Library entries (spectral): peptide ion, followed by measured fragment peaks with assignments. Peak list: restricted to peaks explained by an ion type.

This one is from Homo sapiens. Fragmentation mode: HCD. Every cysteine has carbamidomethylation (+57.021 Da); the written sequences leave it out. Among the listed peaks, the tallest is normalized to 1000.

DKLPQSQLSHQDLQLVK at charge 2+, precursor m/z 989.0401
101.071 [37] imm Q, 110.071 [94] imm H, 129.102 [372] y(1)-H2O, 130.086 [71] y(1)-NH3, 147.113 [184] y(1), 226.118 [394] b(2)-H2O
242.150 [118] internal QL, 244.129 [257] b(2), 246.181 [130] y(2), 313.150 [70] internal PQS, 329.218 [38] a(3), 339.201 [300] b(3)-H2O
357.214 [376] b(3), 359.265 [178] y(3), 487.321 [94] y(4), 554.289 [68] internal PQSQL, 600.406 [146] y(5), 680.340 [79] b(12)-H2O++
698.381 [96] y(12)++, 715.434 [58] y(6), 745.883 [60] b(13)++, 779.396 [35] b(7)-H2O, 801.396 [74] b(14)-NH3++, 802.426 [137] y(14)-NH3++
809.915 [194] b(14)++, 810.936 [1000] y(14)++, 843.485 [87] y(7), 857.941 [39] b(15)-NH3++, 866.448 [136] b(15)++, 915.984 [119] b(16)++
931.523 [59] y(16)++, 980.551 [147] y(8), 1067.577 [215] y(9), 1180.651 [97] y(10), 1395.744 [113] y(12), 1620.871 [204] y(14)
Chance of being right: 0.99

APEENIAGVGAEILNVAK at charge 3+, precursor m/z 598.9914
129.065 [408] internal AG, 129.102 [614] y(1)-H2O, 130.086 [349] y(1)-NH3, 141.102 [129] a(2), 147.112 [432] y(1), 169.097 [190] b(2)
201.086 [104] internal AE, 214.117 [96] internal NV, 218.150 [408] y(2), 227.174 [114] internal IL, 228.133 [175] internal NI, 258.108 [332] internal GAE
285.156 [92] internal NVA, 317.217 [298] y(3), 327.203 [96] internal LNV, 341.219 [79] internal ILN, 356.144 [178] internal PEE, 371.190 [113] internal GAEI
431.260 [715] y(4), 470.188 [147] internal PEEN, 541.221 [156] b(5), 544.344 [793] y(5), 583.271 [175] internal PEENI, 654.310 [478] b(6)
657.427 [686] y(6), 765.338 [188] b(8)-NH3, 782.365 [691] b(8), 786.472 [462] y(7), 857.506 [160] y(8), 914.527 [1000] y(9)
Chance of being right: 0.99

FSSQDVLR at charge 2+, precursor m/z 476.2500
120.082 [1000] imm F, 175.121 [144] y(1), 207.114 [471] a(2), 216.099 [58] internal SQ, 217.099 [71] b(2)-H2O, 235.109 [197] b(2)
271.178 [21] y(2)-NH3, 288.205 [66] y(2), 304.129 [60] b(3)-H2O, 313.116 [15] internal SQD-H2O, 331.127 [28] internal SQD, 350.196 [55] y(6)-H2O++
350.691 [28] y(6)-NH3++, 387.275 [184] y(3), 502.302 [331] y(4), 613.334 [118] y(5)-NH3, 630.362 [200] y(5), 700.366 [21] y(6)-NH3
717.392 [956] y(6), 786.418 [63] y(7)-H2O, 787.407 [24] y(7)-NH3, 804.425 [637] y(7)
Chance of being right: 0.99

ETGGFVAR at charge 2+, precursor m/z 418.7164
102.055 [161] a(1), 112.087 [68] imm R-NH3, 115.050 [72] internal GG, 120.081 [836] imm F, 158.092 [166] y(1)-NH3, 175.119 [1000] y(1)
203.102 [108] a(2), 213.086 [141] b(2)-H2O, 246.155 [566] y(2), 262.117 [117] internal GGF, 270.108 [75] b(3)-H2O, 327.129 [138] b(4)-H2O
345.223 [606] y(3), 492.293 [267] y(4), 549.312 [211] y(5), 606.335 [687] y(6), 707.381 [85] y(7)
Chance of being right: 0.99